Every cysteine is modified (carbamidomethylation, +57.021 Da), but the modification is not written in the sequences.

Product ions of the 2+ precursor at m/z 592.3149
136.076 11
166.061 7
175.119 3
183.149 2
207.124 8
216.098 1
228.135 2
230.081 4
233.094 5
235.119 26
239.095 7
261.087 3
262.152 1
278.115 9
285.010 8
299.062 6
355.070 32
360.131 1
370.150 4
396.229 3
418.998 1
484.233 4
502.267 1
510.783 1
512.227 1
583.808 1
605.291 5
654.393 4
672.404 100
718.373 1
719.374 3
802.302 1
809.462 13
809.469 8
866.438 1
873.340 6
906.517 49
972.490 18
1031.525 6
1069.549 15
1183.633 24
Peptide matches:
- YNPHPTVLSR, 0.99
Mods: none
Theoretical neutral mass: 1182.6146 Da
Intensity explained: 59%
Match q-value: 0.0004
Precursor neutral mass: 1182.615 Da
Peptide ends: one end was not made by the enzyme
Marked peaks:
| m/z | ion |
|---|---|
| 136.076 | imm(Y) |
| 175.119 | y1 |
| 207.124 | int PH-CO |
| 235.119 | int PH |
| 261.087 | b2-NH3 |
| 262.152 | y2 |
| 278.115 | b2 |
| 396.229 | y7-H2O^2 |
| 484.233 | a4 |
| 502.267 | y9-NH3^2 |
| 510.783 | y9^2 |
| 512.227 | b4 |
| 583.808 | p-NH3^2 |
| 654.393 | y6-H2O |
| 672.404 | y6 |
| 809.462 | y7 |
| 906.517 | y8 |

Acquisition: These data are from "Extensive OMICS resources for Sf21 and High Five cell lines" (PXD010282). Species in the dataset: Spodoptera frugiperda and Trichoplusia ni. The sample: strain: High Five; material: cells; extract: tryptic peptides, high pH reversed-phase prefractionated; method: MaxQuant Andromeda peak list, HCD FTMS. Protein digestion was performed with trypsin. Fragment m/z values are singly charged equivalents where a charge could be assigned, and as recorded otherwise.